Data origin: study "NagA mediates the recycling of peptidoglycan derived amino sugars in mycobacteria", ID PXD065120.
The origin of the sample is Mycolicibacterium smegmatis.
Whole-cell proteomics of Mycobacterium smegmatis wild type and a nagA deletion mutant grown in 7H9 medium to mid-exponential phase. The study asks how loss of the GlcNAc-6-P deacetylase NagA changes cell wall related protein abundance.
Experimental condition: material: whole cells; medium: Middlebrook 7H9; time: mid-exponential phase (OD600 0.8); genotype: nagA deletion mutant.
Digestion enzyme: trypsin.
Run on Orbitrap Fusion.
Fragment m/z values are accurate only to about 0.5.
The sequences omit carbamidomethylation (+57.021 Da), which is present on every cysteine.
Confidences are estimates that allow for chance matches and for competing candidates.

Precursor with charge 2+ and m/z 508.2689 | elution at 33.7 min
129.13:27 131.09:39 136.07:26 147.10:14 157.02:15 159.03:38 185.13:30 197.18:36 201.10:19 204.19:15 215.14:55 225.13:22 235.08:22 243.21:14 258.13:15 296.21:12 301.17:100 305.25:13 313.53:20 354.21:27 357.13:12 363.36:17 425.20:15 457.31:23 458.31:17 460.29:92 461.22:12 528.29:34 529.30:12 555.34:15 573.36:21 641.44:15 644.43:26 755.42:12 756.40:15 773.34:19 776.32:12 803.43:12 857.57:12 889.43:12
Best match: ELEALPSEK (99%)
Chemical formula: C44H74N10O17
Precursor error: -0.1 ppm
Explained intensity: 42%
Backbone bonds with an ion: 6 of 8
Order not shown by the fragments: E1-L2, S7-E8
Peak annotations: 129.13 is y1-H2O+, 147.10 is y1+, 215.14 is a2+, 225.13 is b2-H2O+, 243.21 is b2+, 354.21 is b3-H2O+, 363.36 is y3+, 425.20 is b4-H2O+, 460.29 is y4+, 461.22 is y4+ M+1, 555.34 is y5-H2O+, 573.36 is y5+, 644.43 is y6+, 755.42 is y7-H2O+, 756.40 is y7-NH3+, 773.34 is y7+